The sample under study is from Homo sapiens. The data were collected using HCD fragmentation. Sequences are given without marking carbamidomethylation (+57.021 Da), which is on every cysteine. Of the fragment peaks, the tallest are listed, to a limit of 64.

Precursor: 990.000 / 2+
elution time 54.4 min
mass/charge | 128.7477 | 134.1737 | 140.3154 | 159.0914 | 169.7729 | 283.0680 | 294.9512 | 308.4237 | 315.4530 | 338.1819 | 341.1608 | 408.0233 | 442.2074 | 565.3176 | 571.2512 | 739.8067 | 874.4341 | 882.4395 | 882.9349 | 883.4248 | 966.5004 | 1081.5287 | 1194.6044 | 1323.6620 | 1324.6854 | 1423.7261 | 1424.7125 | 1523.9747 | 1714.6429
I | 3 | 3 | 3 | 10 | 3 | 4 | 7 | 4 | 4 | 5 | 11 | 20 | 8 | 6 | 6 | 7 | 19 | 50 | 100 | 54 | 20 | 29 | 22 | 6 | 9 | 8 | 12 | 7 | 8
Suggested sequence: LTPGWTQ[Deamidated]LDSSQVNLYR (85%); alternatively LTPGWTQLDSSQVNLYR as its M+1 isotope (15%)
The 1 Da shift has two readings: isotope or deamidation.
Modifications: deamidation on Q7
Bonds covered: 8 of 16
Source protein: Zinc finger protein with KRAB and SCAN domains 4 (ZKSCAN4, Q969J2)
Position in protein: 230-246
Residues the ladder does not order: L1-T2, P3-W5, S10-V13, N14-L15, Y16-R17
Labelled peaks (best match): 338.1819 is y2, 565.3176 is y4, 966.5004 is y8, 1081.5287 is y9, 1194.6044 is y10, 1323.6620 is y11, 1424.7125 is y12, 882.9349 is y15++, 874.4341 is y15-NH3++, 341.1608 is internal PGW, 442.2074 is internal TPGW, 571.2512 is internal PGWTQ[Deamidated], 159.0914 is W immonium